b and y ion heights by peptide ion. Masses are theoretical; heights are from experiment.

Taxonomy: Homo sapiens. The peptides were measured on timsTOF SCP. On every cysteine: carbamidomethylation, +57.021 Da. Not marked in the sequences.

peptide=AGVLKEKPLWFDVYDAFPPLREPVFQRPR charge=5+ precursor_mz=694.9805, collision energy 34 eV
<pre>
272.172/66 <y2>
428.273/65 <y3>
450.264/67 <y7^2>
468.797/84 <b9^2>
469.313/53 <b5>
561.837/94 <b10^2>
592.836/81 <y9^2>
598.356/35 <b6>
635.371/93 <b11^2>
649.378/53 <y10^2>
692.885/75 <b12^2>
697.904/75 <y11^2>
703.400/64 <y5>
726.451/58 <b7>
742.419/72 <b13^2>
746.431/28 <y12^2>
802.468/46 <y6>
819.965/100 <y13^2>
855.484/72 <y14^2>
881.464/21 <b15^2>
899.521/67 <y7>
912.997/42 <y15^2>
916.983/32 <b16^2>
994.529/53 <y16^2>
</pre>

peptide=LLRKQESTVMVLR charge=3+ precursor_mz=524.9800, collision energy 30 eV
<pre>
288.203/23 <y2>
309.194/24 <y5^2>
320.219/35 <b5^2>
383.277/31 <b3>
384.740/42 <b6^2>
387.271/45 <y3>
403.234/36 <y7^2>
428.256/56 <b7^2>
478.780/21 <b8^2>
511.371/14 <b4>
518.312/100 <y4>
528.314/55 <b9^2>
593.834/28 <b10^2>
595.832/66 <y10^2>
617.380/40 <y5>
639.430/28 <b5>
643.368/29 <b11^2>
673.882/29 <y11^2>
699.911/26 <b12^2>
718.428/30 <y6>
730.424/45 <y12^2>
768.473/21 <b6>
805.460/5 <y7>
855.505/41 <b7>
934.503/18 <y8>
956.552/12 <b8>
</pre>

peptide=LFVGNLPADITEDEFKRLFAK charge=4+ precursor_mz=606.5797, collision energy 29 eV
<pre>
360.228/100 <b3>
519.808/27 <y8^2>
531.293/76 <b5>
577.322/95 <y9^2>
634.404/83 <y5>
644.377/57 <b6>
692.367/48 <y11^2>
748.909/55 <y12^2>
762.498/25 <y6>
806.422/64 <y13^2>
841.941/82 <y14^2>
890.467/23 <y15^2>
1038.609/27 <y8>
</pre>

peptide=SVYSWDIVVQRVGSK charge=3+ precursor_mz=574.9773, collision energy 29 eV
<pre>
291.166/8 <y3>
350.171/34 <b3>
390.235/42 <y4>
436.769/100 <y8^2>
437.203/37 <b4>
546.336/28 <y5>
550.825/74 <y10^2>
643.864/8 <y11^2>
674.394/39 <y6>
687.380/46 <y12^2>
768.912/34 <y13^2>
773.463/25 <y7>
872.531/40 <y8>
</pre>